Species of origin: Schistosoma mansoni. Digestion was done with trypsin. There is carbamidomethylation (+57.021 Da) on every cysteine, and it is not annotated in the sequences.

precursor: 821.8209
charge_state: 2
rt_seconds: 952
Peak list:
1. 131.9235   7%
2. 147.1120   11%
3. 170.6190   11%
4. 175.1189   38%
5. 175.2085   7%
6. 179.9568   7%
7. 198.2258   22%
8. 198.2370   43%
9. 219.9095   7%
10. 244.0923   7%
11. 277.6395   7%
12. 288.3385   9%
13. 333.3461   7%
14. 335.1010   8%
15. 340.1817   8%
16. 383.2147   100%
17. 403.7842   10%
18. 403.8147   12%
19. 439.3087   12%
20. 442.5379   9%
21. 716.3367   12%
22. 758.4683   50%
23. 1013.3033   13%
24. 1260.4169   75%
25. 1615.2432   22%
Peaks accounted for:
175.1189 → y1 +R
383.2147 → y3 +HA
335.1010 → b3 +SCS
1260.4169 → b10
Putative peptide: SCSYCSDERDHAR
Certainty: high
Modified residues: only the fixed ones
Chemical formula: C62H95N23O26S2
Share of listed intensity explained: 43%
Bond coverage: 3 of 12
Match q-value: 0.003
Species: Schistosoma mansoni
Precursor neutral mass: 1641.627 Da